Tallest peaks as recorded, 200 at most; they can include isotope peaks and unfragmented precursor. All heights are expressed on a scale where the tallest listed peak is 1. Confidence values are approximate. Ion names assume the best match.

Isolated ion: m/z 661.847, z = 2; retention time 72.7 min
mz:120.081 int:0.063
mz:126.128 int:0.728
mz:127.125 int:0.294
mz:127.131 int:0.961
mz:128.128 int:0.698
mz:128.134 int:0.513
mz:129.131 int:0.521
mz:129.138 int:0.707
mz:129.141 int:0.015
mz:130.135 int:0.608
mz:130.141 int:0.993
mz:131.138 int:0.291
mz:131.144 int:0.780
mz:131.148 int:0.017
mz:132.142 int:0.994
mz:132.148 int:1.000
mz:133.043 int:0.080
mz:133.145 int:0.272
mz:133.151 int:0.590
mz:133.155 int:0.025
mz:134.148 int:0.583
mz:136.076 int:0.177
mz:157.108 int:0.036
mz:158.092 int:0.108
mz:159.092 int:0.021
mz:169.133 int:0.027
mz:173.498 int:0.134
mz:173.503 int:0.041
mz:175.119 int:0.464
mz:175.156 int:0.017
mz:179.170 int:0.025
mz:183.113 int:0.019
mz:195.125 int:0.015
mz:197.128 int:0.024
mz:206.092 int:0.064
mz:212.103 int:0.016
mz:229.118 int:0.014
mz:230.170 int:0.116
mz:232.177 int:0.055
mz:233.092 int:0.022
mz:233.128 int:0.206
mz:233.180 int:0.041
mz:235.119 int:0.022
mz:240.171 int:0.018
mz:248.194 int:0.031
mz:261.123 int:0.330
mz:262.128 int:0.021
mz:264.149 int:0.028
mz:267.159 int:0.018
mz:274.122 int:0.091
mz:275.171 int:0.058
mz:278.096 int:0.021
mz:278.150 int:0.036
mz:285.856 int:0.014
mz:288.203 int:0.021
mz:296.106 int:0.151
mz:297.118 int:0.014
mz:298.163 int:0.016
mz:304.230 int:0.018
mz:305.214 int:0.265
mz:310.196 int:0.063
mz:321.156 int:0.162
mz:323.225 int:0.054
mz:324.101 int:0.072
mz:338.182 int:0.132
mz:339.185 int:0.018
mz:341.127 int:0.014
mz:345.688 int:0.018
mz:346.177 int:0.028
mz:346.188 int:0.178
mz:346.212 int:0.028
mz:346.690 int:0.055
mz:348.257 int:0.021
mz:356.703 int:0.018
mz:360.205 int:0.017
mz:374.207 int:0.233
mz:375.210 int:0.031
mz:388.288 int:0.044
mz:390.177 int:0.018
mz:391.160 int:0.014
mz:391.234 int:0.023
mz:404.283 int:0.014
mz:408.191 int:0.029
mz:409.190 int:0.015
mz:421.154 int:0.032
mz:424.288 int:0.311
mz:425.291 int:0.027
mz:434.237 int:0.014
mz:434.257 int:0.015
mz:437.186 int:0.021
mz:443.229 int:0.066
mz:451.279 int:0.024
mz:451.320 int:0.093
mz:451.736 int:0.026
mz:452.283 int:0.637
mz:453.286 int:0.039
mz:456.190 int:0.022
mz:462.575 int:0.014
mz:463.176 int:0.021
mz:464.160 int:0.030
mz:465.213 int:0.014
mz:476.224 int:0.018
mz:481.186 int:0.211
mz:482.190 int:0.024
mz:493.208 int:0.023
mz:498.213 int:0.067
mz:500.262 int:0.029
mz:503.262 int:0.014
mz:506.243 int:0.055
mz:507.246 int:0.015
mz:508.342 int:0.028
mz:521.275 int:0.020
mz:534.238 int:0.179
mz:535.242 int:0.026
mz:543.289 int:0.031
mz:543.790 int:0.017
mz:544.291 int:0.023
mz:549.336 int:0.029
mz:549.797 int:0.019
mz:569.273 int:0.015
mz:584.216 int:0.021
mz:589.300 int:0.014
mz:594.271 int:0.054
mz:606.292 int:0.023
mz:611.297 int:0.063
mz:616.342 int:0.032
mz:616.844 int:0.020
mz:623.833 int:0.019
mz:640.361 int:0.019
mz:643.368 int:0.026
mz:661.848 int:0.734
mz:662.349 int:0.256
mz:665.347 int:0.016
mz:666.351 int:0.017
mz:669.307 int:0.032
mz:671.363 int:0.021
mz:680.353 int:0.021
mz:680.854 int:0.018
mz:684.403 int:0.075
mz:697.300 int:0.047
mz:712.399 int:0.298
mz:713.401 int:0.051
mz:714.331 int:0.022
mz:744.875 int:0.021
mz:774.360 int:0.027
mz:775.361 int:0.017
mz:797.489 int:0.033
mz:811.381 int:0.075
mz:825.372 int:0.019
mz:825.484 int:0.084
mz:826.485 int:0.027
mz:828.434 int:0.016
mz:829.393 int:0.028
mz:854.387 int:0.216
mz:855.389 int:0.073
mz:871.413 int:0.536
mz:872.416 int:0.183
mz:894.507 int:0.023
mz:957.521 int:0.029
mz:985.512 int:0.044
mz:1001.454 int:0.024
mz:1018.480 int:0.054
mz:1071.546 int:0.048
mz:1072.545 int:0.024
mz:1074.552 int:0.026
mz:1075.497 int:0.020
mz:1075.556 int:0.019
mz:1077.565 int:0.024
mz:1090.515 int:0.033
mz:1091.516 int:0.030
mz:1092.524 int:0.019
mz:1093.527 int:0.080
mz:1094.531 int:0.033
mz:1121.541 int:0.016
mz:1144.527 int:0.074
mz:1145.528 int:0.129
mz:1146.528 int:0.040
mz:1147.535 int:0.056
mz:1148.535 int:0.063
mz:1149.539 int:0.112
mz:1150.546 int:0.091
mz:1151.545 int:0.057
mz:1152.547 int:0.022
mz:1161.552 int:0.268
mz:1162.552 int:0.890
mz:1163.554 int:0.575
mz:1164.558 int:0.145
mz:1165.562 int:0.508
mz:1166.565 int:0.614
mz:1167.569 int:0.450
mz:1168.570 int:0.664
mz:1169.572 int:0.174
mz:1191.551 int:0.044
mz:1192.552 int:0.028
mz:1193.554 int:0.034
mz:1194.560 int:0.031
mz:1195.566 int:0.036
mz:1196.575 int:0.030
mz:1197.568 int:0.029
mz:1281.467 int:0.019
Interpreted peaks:
- 175.119: y1 +R
- 338.182: y2 +Y
- 498.213: y3 +C[Carbamidomethyl]
- 611.297: y4 +L
- 774.360: y5 +Y
- 871.413: y6 +P
- 452.283: b1 +[TMTpro]-F
- 549.336: b2 +P
- 712.399: b3 +Y
- 825.484: b4 +L
- 985.512: b5 +C[Carbamidomethyl]
- 157.108: y1-18
- 158.092: y1-17
- 321.156: y2-17
- 481.186: y3-17
- 594.271: y4-17
- 854.387: y6-17
- 424.288: a1
- 684.403: a3
- 797.489: a4
- 957.521: a5
- 661.848: precursor^2+
- 374.207: internal PYL
- 437.186: internal YLC[Carbamidomethyl]
- 534.238: internal PYLC[Carbamidomethyl]
- 697.300: internal PYLC[Carbamidomethyl]Y
- 120.081: imm. F
- 133.043: imm. C(cam)
- 136.076: imm. Y
- 305.214: intact tag
- 126.128: tag reporter
- 127.125: tag reporter
- 127.131: tag reporter
- 128.128: tag reporter
- 128.134: tag reporter
- 129.131: tag reporter
- 129.138: tag reporter
- 129.141: tag reporter
- 130.135: tag reporter
- 130.141: tag reporter
- 131.138: tag reporter
- 131.144: tag reporter
- 131.148: tag reporter
- 132.142: tag reporter
- 132.148: tag reporter
- 133.145: tag reporter
- 133.151: tag reporter
- 133.155: tag reporter
- 134.148: tag reporter
- 339.185: y2 isotope
- 375.210: internal PYL isotope
- 425.291: a1 isotope
- 453.286: b1 isotope
- 482.190: y3-17 isotope
- 535.242: internal PYLC[Carbamidomethyl] isotope
- 662.349: precursor^2+ isotope
- 713.401: b3 isotope
- 775.361: y5 isotope
- 826.485: b4 isotope
- 855.389: y6-17 isotope
- 872.416: y6 isotope
Best hit: [TMTpro]-FPYLC[Carbamidomethyl]YR (99%)
Chemical formula: C57[13C]7H92N12[15N]2O14S; Explained intensity: 64%; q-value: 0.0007; From protein: Sodium- and chloride-dependent glycine transporter 1 (Slc6a9, P28572); Residues: 58-64; Species: Rattus norvegicus; Observed mass: 1321.679 Da; Order taken from the database: none

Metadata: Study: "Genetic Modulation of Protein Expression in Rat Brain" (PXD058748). The sample analysed here came from Rattus norvegicus. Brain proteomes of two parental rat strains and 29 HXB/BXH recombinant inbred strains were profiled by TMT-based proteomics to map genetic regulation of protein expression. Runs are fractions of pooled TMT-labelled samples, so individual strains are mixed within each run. Experimental condition: material: whole brain. Protease for the digest: trypsin. Mass spectrometer: Orbitrap Fusion. Fragmentation method: HCD.